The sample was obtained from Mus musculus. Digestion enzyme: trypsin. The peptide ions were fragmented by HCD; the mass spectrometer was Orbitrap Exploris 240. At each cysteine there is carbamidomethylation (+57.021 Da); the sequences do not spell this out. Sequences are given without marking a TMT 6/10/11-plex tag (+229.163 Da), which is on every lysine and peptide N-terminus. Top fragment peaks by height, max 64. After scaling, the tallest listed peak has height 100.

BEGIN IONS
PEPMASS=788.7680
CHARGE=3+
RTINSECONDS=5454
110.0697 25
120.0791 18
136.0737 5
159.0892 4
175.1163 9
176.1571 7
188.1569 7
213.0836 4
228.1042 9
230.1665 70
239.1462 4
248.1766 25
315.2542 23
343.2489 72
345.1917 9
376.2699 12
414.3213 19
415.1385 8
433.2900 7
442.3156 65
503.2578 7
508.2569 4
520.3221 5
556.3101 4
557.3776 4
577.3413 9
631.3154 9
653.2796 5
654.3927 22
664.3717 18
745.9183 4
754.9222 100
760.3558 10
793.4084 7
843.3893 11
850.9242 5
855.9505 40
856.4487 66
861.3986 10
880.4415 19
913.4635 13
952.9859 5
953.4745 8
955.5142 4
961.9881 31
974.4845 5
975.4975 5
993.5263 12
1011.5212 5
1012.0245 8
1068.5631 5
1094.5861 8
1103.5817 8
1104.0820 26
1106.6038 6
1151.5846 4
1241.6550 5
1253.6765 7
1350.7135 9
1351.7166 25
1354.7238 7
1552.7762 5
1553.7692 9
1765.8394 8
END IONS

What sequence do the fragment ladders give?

Neutral mass 2363.282 Da (precursor m/z 788.7680, 3+).

From the C-terminus, the y series, with water plus one proton (19.018) as its origin:
y1 376.2699: +357.2521 = K(+229.16)
y2 433.2900: +57.0201 = G
y3 520.3221: +87.0321 = S
y4 577.3413: +57.0192 = G
y5 664.3717: +87.0304 = S
y6 793.4084: +129.0367 = E
y7 880.4415: +87.0331 = S
y8 993.5263: +113.0848 = L/I
y9 1106.6038: +113.0775 = L/I
y10 1253.6765: +147.0727 = F
Delta mass, final y ion to intact peptide (MH+): 1110.61 = an unread stretch

b ladder, starting at 1.007 for a proton, read from the N-terminus:
b1 343.2489: +342.2416 = L/I with the terminal +229.16
b2 442.3156: +99.0667 = V
b4 654.3927: +212.0771 = a gap, perhaps D + P
b6 856.4487: +202.0560 = a gap, perhaps D + S
b7 955.5142: +99.0655 = V

Between the cleavages of b 955.5142 and y 1253.6765, by the precursor mass: 156.11 = R

The steps fix LV[212.0771 Da][202.0560 Da]VRFLLSESGSGK, where a mass stands for residues that they leave open. Each L may be isoleucine.

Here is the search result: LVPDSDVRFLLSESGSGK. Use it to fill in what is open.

The gap of 212.0771 is PD, calculated 212.080.
The gap of 202.0560 is SD, calculated 202.059.
The peptide's calculated mass is 2363.310 Da.

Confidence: 99%
Fragment ions: 754.9222 (y12++), 343.2489 (b1), 230.1665 (cleaved tag), 856.4487 (b6), 442.3156 (b2), 855.9505 (y14++), 961.9881 (y16++), 315.2542 (a1), 654.3927 (b4), 880.4415 (y7), 414.3213 (a2), 664.3717 (y5), 120.0791 (immonium F), 913.4635 (y15++), 376.2699 (y1), 993.5263 (y8), 577.3413 (y4), 953.4745 (y16-NH3++), 1094.5861 (b8-NH3), 1012.0245 (y17++ iso1), 415.1385 (int PDSD), 433.2900 (y2), 793.4084 (y6), 1253.6765 (y10), 1354.7238 (b10-NH3), 1106.6038 (y9), 1241.6550 (b9-NH3), 952.9859 (y16-H2O++), 520.3221 (y3), 1011.5212 (y17++), 213.0836 (int PD), 745.9183 (y12-H2O++), 556.3101 (b8++), 955.5142 (b7)